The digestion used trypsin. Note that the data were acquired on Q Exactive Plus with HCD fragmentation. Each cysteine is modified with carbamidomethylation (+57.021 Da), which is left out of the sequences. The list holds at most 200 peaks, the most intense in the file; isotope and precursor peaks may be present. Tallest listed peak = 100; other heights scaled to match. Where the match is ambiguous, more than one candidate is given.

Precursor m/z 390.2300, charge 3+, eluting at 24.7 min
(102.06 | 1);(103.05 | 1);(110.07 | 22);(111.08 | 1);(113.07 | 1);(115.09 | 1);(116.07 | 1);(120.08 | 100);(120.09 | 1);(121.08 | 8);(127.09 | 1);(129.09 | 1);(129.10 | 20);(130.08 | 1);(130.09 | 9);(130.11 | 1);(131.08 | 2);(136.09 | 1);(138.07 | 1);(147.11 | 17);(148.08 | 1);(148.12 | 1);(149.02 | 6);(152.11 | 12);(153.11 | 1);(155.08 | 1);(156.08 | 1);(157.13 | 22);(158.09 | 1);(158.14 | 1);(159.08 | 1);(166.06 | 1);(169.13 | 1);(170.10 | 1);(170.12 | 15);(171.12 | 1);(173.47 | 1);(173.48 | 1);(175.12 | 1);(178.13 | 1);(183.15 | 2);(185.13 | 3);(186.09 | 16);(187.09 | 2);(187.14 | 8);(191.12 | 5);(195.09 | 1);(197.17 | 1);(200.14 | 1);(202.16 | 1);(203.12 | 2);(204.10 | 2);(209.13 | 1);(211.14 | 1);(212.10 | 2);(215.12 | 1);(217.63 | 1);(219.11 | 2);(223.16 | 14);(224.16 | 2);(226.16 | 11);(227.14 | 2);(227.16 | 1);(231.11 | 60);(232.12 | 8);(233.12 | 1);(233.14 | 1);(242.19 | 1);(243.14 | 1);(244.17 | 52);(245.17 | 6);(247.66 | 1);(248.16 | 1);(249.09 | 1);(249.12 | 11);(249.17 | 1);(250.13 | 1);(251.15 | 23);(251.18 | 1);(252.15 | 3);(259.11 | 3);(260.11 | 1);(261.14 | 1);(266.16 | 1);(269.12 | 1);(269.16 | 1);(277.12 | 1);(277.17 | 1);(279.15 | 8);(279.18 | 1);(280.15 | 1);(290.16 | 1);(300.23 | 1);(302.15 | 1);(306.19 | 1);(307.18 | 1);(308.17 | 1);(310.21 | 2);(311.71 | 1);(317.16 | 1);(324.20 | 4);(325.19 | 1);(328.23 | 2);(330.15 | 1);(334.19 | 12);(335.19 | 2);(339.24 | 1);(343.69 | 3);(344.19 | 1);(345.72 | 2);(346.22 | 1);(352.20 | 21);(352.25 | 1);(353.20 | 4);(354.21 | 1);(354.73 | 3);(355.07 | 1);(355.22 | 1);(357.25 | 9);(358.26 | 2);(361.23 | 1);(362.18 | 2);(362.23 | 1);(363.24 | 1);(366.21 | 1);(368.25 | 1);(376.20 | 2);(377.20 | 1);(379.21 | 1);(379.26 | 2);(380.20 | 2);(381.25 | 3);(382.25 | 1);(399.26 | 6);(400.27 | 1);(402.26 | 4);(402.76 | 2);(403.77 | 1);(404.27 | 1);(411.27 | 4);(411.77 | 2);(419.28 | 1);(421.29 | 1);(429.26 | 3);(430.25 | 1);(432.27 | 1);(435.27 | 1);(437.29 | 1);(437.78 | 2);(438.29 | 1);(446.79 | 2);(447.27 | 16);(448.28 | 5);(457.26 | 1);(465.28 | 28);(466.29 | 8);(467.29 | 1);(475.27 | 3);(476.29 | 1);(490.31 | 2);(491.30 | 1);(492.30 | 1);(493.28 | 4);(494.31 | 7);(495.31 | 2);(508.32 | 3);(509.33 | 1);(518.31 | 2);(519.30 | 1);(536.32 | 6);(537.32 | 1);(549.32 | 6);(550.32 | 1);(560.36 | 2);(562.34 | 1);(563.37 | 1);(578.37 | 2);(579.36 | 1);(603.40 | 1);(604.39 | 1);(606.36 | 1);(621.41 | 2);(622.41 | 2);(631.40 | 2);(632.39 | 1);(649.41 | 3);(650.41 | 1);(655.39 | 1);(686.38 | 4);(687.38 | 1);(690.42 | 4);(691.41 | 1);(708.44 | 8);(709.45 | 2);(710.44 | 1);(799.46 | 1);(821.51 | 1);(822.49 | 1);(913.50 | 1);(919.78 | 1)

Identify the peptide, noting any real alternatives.
1. EFALK(hib)HLPK [90%]

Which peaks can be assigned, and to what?
102.06 is a1, 110.07 is imm(H), 111.08 is imm(H) isotope, 120.08 is imm(F), 121.08 is imm(F) isotope, 129.10 is y1-H2O, 130.09 is y1-NH3, 130.11 is y1-H2O isotope, 147.11 is y1, 148.12 is y1 isotope, 226.16 is y2-H2O, 227.14 is y2-NH3, 227.16 is y2-H2O isotope, 244.17 is y2, 245.17 is y2 isotope, 247.66 is y4++, 249.12 is a2, 250.13 is a2 isotope, 259.11 is b2-H2O, 260.11 is b2-H2O isotope, 277.12 is b2, 330.15 is b3-H2O, 339.24 is y3-H2O, 354.73 is y5++, 355.22 is y5++ isotope, 357.25 is y3, 358.26 is y3 isotope, 399.26 is int ALK(hib), 400.27 is int ALK(hib) isotope, 411.27 is y6++, 411.77 is y6++ isotope, 446.79 is y7++, 465.28 is int LK(hib)H, 466.29 is int LK(hib)H isotope, 467.29 is int LK(hib)H 2nd isotope, 494.31 is y4, 495.31 is y4 isotope, 536.32 is int ALK(hib)H, 537.32 is int ALK(hib)H isotope, 562.34 is int K(hib)HLP, 578.37 is int LK(hib)HL, 691.41 is y5-NH3, 708.44 is y5, 709.45 is y5 isotope

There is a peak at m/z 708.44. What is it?
m/z 708.44 = y5; the last 5 residues (KHLPK), charge 1+.

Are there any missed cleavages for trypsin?
Count: 0.

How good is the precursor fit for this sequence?
Calc. m/z 390.2290, error +2.5 ppm.